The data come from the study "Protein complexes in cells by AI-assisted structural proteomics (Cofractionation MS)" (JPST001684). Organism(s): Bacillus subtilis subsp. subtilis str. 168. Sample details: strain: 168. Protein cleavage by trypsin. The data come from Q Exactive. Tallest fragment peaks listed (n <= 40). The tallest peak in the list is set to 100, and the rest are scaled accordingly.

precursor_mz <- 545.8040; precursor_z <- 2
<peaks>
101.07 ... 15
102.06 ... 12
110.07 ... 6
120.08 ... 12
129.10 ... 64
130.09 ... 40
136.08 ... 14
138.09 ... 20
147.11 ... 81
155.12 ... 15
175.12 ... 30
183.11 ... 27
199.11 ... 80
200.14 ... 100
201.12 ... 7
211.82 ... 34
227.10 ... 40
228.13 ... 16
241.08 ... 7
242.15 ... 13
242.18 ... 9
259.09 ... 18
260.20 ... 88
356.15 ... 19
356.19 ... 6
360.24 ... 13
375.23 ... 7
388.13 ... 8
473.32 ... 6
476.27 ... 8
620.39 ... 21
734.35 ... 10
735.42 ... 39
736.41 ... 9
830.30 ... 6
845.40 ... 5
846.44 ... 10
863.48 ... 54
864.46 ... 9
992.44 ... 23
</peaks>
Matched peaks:
m/z 175.12: y1 +R
m/z 360.24: y3 +GK
m/z 473.32: y4 +I
m/z 620.39: y5 +F
m/z 735.42: y6 +D
m/z 863.48: y7 +Q
m/z 228.13: b2 +NL
m/z 356.19: b3 +Q
m/z 846.44: y7-NH3
m/z 200.14: a2
m/z 101.07: imm(Q)
m/z 120.08: imm(F)
Best hit: NLQDFIGKR (0.99)
PTMs: none | Elemental formula: C48H79N15O14 | Mass error: +0.3 ppm | Cleavages seen: 6 of 8 | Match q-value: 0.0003 | Protein: Lon protease 1 (lon1, P37945) | Taxon: Bacillus subtilis | Precursor neutral mass: 1089.593 Da